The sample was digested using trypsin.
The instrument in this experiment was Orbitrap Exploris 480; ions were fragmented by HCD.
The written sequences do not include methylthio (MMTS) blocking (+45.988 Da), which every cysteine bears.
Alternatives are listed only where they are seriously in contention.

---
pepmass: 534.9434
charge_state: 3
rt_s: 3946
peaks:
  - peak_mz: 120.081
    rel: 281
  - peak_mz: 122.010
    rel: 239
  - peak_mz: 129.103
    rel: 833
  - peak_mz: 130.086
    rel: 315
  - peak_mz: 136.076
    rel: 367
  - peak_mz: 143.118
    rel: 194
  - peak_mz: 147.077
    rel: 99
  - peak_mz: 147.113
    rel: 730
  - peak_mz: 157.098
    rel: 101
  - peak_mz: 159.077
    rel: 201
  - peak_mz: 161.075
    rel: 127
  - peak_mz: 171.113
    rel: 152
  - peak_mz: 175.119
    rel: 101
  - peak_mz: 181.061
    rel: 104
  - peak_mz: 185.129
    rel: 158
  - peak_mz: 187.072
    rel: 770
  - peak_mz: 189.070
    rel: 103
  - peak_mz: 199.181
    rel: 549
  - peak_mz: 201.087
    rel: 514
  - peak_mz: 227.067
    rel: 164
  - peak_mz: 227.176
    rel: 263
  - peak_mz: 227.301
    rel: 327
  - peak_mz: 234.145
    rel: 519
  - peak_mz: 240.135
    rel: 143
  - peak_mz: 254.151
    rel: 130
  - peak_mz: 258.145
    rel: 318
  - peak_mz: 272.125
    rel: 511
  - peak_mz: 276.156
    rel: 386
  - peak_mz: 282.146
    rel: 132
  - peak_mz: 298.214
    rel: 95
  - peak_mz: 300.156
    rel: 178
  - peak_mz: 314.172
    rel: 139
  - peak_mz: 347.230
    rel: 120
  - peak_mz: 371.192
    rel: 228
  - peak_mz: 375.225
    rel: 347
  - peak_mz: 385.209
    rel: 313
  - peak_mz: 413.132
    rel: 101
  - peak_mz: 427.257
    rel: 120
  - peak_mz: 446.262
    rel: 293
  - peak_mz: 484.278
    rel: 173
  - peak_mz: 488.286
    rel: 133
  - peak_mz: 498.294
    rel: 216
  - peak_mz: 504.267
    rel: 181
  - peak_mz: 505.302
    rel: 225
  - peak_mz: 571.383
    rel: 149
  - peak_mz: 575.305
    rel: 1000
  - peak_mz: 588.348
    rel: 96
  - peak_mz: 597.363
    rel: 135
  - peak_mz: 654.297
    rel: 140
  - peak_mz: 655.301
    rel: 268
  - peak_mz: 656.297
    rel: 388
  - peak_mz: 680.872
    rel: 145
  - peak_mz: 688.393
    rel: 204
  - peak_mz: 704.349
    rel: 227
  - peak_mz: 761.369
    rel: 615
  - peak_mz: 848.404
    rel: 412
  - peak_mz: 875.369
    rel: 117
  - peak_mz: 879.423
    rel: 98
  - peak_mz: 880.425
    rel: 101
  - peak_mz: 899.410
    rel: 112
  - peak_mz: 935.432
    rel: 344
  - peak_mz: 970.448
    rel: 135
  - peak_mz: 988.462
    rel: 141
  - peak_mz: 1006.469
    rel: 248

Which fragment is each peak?
147.113 -> y1+ +K; 276.156 -> y2+ +E; 375.225 -> y3+ +V; 446.262 -> y4+ +A; 575.305 -> y5+ +E; 704.349 -> y6+ +E; 761.369 -> y7+ +G; 848.404 -> y8+ +S; 935.432 -> y9+ +S; 1006.469 -> y10+ +A; 227.176 -> b2+ +IL; 298.214 -> b3+ +A; 427.257 -> b4+ +E; 498.294 -> b5+ +A; 597.363 -> b6+ +V; 129.103 -> y1-H2O+; 130.086 -> y1-NH3+; 258.145 -> y2-H2O+; 988.462 -> y10-H2O+; 199.181 -> a2+; 143.118 -> internal AV-CO; 159.077 -> internal AS; 171.113 -> internal AV; 185.129 -> internal LA; 187.072 -> internal GE; 201.087 -> internal AE; 272.125 -> internal AEA; 282.146 -> internal EAV-H2O; 300.156 -> internal EAV; 314.172 -> internal LAE; 371.192 -> internal AEAV; 385.209 -> internal LAEA

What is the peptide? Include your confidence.
ILAEAVASSGEEAVEK
Match probability: 0.99

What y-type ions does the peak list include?
y1, y2, y3, y4, y5, y6, y7, y8, y9 and y10.

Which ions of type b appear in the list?
b2, b3, b4, b5 and b6.